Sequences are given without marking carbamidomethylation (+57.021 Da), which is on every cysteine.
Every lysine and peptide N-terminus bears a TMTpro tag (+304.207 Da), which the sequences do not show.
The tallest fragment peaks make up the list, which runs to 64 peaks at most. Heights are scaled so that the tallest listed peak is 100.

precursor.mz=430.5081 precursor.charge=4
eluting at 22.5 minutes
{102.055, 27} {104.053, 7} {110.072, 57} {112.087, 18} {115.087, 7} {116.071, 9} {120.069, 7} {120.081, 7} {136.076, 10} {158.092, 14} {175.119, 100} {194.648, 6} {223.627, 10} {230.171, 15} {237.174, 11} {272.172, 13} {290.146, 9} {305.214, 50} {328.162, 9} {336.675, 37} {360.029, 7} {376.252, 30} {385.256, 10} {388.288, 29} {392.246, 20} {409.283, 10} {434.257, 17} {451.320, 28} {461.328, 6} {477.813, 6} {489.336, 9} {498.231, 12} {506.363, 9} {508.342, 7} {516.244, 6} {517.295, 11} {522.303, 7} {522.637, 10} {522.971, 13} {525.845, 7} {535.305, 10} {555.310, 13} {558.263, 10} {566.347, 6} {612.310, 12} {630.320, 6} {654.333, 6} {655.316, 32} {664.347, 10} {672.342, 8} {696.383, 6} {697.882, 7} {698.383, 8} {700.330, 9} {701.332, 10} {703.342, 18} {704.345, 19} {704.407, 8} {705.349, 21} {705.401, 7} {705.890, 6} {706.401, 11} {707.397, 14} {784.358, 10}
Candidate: ETETHKLPR
Posterior probability: 65%
Close rivals: ETETHKIPR (confidence 35%)
Neutral mass: 1718.003 Da
Interpreted peaks, assuming the first: 102.06 -> E immonium, 110.07 -> H immonium, 112.09 -> R-NH3 immonium, 158.09 -> y1-NH3, 175.12 -> y1, 272.17 -> y2, 305.21 -> intact tag, 385.26 -> y3, 409.28 -> y4++, 434.26 -> b1, 477.81 -> y5++, 517.30 -> b2-H2O, 535.31 -> b2, 664.35 -> b3

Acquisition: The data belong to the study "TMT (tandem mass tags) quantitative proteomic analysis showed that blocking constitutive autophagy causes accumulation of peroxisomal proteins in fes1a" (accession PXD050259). Sample organism: Arabidopsis thaliana. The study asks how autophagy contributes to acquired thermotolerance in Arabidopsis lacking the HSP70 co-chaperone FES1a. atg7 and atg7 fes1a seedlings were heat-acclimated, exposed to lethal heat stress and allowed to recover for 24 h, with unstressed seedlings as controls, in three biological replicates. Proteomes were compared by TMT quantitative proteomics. Experimental condition: material: seedlings; medium: MS solid medium. The digest was prepared with trypsin. The fragmentation method was HCD, and the measurements were made on Q Exactive HF.